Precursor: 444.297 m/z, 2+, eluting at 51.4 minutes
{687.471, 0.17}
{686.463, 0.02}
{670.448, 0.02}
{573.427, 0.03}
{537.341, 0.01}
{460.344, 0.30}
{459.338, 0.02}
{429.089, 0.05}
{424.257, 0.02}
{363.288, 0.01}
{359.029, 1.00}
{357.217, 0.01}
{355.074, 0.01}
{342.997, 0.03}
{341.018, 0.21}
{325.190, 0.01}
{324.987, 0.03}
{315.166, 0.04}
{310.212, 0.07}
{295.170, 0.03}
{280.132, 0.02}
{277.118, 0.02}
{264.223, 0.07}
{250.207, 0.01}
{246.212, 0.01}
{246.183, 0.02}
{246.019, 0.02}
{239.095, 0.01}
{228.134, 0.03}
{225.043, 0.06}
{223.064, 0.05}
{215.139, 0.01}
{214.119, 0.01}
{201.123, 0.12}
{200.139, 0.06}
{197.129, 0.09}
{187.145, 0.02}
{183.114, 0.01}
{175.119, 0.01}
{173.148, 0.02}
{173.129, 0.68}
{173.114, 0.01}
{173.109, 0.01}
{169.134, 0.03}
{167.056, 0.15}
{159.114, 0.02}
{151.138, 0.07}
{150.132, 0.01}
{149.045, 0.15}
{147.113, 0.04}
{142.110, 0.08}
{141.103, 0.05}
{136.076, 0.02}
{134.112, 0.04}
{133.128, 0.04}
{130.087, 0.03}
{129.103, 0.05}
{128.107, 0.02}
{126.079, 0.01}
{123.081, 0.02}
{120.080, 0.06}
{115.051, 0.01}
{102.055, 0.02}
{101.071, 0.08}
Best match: TVNIPVLK[Label:2H(4)] - 99%
Mods: a SILAC label on K8; Chemical formula: C41H70[2H]4N10O11; Bond coverage: 6 of 7; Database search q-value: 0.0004; Neutral mass: 886.579 Da
Ion assignments:
{687.471, 0.17} y6
{686.463, 0.02} ?
{670.448, 0.02} y6-NH3
{573.427, 0.03} y5
{537.341, 0.01} ?
{460.344, 0.30} y4
{459.338, 0.02} ?
{429.089, 0.05} ?
{424.257, 0.02} int VNIP
{363.288, 0.01} y3
{359.029, 1.00} ?
{357.217, 0.01} ?
{355.074, 0.01} ?
{342.997, 0.03} ?
{341.018, 0.21} ?
{325.190, 0.01} int NIP
{324.987, 0.03} ?
{315.166, 0.04} b3
{310.212, 0.07} int IPV
{295.170, 0.03} ?
{280.132, 0.02} ?
{277.118, 0.02} ?
{264.223, 0.07} y2
{250.207, 0.01} ?
{246.212, 0.01} y2-H2O
{246.183, 0.02} ?
{246.019, 0.02} ?
{239.095, 0.01} ?
{228.134, 0.03} ?
{225.043, 0.06} ?
{223.064, 0.05} ?
{215.139, 0.01} ?
{214.119, 0.01} ?
{201.123, 0.12} b2
{200.139, 0.06} ?
{197.129, 0.09} ?
{187.145, 0.02} ?
{183.114, 0.01} b2-H2O
{175.119, 0.01} ?
{173.148, 0.02} ?
{173.129, 0.68} a2
{173.114, 0.01} ?
{173.109, 0.01} ?
{169.134, 0.03} ?
{167.056, 0.15} ?
{159.114, 0.02} ?
{151.138, 0.07} y1
{150.132, 0.01} ?
{149.045, 0.15} ?
{147.113, 0.04} ?
{142.110, 0.08} ?
{141.103, 0.05} ?
{136.076, 0.02} ?
{134.112, 0.04} y1-NH3
{133.128, 0.04} y1-H2O
{130.087, 0.03} ?
{129.103, 0.05} ?
{128.107, 0.02} ?
{126.079, 0.01} ?
{123.081, 0.02} ?
{120.080, 0.06} ?
{115.051, 0.01} ?
{102.055, 0.02} ?
{101.071, 0.08} ?

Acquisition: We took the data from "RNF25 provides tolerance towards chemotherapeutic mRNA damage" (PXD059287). Organism of origin: Homo sapiens. Experimental condition: strain: HAP1; material: cells; dose: 5 µM; time: 4 hours; extract: diGly (ubiquitin remnant) peptide enrichment. The digesting enzyme was trypsin. Instrument: Q Exactive Plus, HCD.